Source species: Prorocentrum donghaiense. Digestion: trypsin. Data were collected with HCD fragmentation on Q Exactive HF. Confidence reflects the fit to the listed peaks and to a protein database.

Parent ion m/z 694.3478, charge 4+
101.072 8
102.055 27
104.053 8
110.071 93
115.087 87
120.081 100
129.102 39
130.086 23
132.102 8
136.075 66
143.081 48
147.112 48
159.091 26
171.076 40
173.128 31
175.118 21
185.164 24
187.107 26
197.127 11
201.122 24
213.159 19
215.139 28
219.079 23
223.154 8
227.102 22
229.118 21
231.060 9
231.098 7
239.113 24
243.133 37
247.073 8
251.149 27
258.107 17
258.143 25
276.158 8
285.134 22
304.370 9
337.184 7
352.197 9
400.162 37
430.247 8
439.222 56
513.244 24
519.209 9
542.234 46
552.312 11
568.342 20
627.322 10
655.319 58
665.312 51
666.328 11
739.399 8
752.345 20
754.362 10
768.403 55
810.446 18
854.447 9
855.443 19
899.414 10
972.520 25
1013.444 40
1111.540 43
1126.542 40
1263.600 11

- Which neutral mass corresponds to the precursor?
  (m/z − 1.00728) × 4 = 2773.362 Da.

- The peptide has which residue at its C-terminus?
  K (lysine).

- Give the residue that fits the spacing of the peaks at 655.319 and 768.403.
  The gap is 113.084, which matches leucine or isoleucine (L/I), residue mass 113.084.

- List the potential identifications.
  AADFHILLDDVSITHLNFSPEYEK (99%)

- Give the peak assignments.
  147.112 (y1); 276.158 (y2); 439.222 (y3); 665.312 (y5); 752.345 (y6); 899.414 (y7); 1126.542 (y9); 1263.600 (y10); 143.081 (b2); 258.107 (b3); 542.234 (b5); 655.319 (b6); 768.403 (b7); 1111.540 (b10); 129.102 (y1-H2O); 130.086 (y1-NH3); 258.143 (y2-H2O); 115.087 (a2); 627.322 (a6); 173.128 (SI-CO internal); 187.107 (VS internal); 197.127 (IT-H2O internal); 201.122 (SI internal); 215.139 (IT internal); 223.154 (HI-CO internal); 227.102 (PE internal); 229.118 (LD internal); 231.060 (DD internal); 239.113 (TH internal); 251.149 (HI internal); 285.134 (FH internal); 352.197 (ITH internal); 400.162 (DFH internal); 513.244 (DFHI internal); 519.209 (PEYE internal); 102.055 (E immonium); 110.071 (H immonium); 120.081 (F immonium); 136.075 (Y immonium)